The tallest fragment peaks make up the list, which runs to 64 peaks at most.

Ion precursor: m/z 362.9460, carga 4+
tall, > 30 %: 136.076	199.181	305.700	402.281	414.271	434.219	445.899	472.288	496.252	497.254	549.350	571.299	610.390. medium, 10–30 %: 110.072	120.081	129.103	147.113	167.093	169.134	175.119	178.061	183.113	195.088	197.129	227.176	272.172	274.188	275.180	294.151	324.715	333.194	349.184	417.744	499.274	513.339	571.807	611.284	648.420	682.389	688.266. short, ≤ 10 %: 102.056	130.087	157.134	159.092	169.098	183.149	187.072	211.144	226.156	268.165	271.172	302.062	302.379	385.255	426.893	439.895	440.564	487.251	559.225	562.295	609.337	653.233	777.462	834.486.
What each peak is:
y(1)+ 175.119
y(2)+ 274.188
y(3)+ 402.281
y(4)+ 549.350
y(4)++ 275.180
y(5)+ 648.420
y(5)++ 324.715
y(6)+ 777.462
y(7)+ 834.486
y(7)++ 417.744
y(8)++ 499.274
y(10)++ 571.299
y(11)+++ 426.893
y(12)+++ 445.899
y(3)-NH3+ 385.255
y(10)-H2O++ 562.295
b(5)-H2O+ 434.219
imm(E) 102.056
imm(H) 110.072
imm(F) 120.081
imm(Y) 136.076
Best hit: LGHGSYGEVFKVR
Estimated confidence: very strong
Chemical formula: C66H101N19O18
Calculated mass: 1447.7572 Da
Cleavages seen: 11 of 12
Source protein: Membrane-associated tyrosine- and threonine-specific cdc2-inhibitory kinase (PKMYT1, Q99640)
Observed mass: 1447.755 Da
Order taken from the database: G4-S5

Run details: Source organism: Homo sapiens. Sample details: material: cultured breast cancer cells. Peptides were generated by digestion with trypsin. Fragmentation: HCD.